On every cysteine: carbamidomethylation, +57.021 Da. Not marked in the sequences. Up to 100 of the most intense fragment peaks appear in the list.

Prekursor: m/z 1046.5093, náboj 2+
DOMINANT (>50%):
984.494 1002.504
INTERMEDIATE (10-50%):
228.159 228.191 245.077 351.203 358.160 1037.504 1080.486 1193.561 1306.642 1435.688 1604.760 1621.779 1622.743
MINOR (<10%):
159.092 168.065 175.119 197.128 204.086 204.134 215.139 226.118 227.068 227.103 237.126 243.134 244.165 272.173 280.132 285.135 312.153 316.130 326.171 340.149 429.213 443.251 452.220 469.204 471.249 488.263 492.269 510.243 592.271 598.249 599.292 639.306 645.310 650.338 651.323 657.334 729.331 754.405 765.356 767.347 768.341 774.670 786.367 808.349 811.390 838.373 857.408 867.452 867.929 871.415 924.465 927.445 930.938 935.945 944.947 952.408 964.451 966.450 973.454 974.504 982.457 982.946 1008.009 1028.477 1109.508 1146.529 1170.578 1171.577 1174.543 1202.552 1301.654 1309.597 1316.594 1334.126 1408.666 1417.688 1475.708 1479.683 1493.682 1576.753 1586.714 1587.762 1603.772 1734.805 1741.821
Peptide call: EDLIWELLNQAQEHFGK and a sodium ion in place of a proton (+21.982 Da), position not fixed by the fragments
Est. probability: 90%
Protein's organism: Homo sapiens
Assigned peaks:
159.092 imm(W)
204.134 y2
215.139 EL-CO internal
227.068 b2-H2O
243.134 EL internal
245.077 b2
285.135 HF internal
316.130 WE internal
340.149 b3-H2O
351.203 y3
358.160 b3
429.213 IWE internal
443.251 a4
471.249 b4
488.263 y4
639.306 b5-H2O
645.310 y11-NH3²⁺
657.334 b5
767.347 y6
768.341 b6-H2O
786.367 b6
811.390 y13²⁺
838.373 y7
867.929 y14²⁺
871.415 b14²⁺
924.465 y15²⁺
935.945 b15-H2O²⁺
944.947 b15²⁺
964.451 b16-H2O²⁺
966.450 y8
973.454 b16²⁺
1037.504 precursor-H2O²⁺
1080.486 y9
1193.561 y10
1306.642 y11
1417.688 y12-H2O
1435.688 y12
1576.753 a13
1587.762 b13-NH3
1603.772 y13-H2O
1604.760 b13
1621.779 y13
1741.821 b14

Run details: Biological source: Homo sapiens. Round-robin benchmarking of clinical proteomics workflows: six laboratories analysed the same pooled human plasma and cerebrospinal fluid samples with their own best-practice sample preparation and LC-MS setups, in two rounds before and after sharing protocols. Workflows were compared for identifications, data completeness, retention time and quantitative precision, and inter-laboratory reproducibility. The proteins had been digested by trypsin. Fragmentation | HCD.